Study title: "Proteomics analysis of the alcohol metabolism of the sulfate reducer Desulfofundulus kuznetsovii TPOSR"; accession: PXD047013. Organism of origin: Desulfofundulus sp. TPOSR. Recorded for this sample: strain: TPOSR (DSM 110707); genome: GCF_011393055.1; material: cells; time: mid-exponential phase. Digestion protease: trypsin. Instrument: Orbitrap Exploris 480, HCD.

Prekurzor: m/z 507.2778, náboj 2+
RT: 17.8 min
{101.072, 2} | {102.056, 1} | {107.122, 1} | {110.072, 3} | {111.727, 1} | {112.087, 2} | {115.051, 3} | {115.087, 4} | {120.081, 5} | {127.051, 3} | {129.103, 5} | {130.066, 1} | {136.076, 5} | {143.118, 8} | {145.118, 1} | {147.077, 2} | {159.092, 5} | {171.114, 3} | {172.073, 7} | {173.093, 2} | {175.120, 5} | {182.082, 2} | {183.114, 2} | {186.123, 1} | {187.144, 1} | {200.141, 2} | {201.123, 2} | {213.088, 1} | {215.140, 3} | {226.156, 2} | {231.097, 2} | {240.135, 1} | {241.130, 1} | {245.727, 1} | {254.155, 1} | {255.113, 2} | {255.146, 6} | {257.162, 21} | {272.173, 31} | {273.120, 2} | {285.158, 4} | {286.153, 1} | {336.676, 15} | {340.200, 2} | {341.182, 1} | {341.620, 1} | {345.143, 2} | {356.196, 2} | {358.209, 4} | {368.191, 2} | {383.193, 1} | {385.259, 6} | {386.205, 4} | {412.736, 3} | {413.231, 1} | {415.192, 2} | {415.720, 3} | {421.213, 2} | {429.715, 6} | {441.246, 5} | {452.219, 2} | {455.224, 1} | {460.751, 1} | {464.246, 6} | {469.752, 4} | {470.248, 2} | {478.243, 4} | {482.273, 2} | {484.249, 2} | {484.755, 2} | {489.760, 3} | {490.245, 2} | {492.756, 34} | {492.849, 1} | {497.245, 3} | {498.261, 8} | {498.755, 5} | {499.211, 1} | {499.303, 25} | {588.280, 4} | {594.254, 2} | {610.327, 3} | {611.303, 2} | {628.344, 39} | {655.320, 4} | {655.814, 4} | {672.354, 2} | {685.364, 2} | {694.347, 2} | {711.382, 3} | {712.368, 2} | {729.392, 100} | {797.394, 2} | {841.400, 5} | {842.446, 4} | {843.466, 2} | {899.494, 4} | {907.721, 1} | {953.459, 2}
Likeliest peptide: GGGLTENIPR - very strong
Modified residues: none
Molecular formula: C42H72N14O15
Matched intensity: 59%
Observed mass: 1012.541 Da
Cleavage: one end was not made by the enzyme
Stretches of unproven order: none
Fragment ions: 175.120 is y1 | 272.173 is y2 | 385.259 is y3 | 499.303 is y4 | 628.344 is y5 | 729.392 is y6 | 899.494 is y8 | 115.051 is b2 | 172.073 is b3 | 285.158 is b4 | 386.205 is b5 | 255.146 is y2-NH3 | 482.273 is y4-NH3 | 711.382 is y6-H2O | 712.368 is y6-NH3 | 356.196 is y6-H2O(2+) | 412.736 is y7-H2O(2+) | 413.231 is y7-NH3(2+) | 441.246 is y8-H2O(2+) | 470.248 is y9-NH3(2+) | 368.191 is b5-H2O | 257.162 is a4 | 358.209 is a5 | 143.118 is internal-GL-CO | 171.114 is internal-GL | 187.144 is internal-LT-CO | 213.088 is internal-TE-H2O | 215.140 is internal-LT | 231.097 is internal-TE | 345.143 is internal-TEN | 102.056 is E immonium | 112.087 is R-NH3 immonium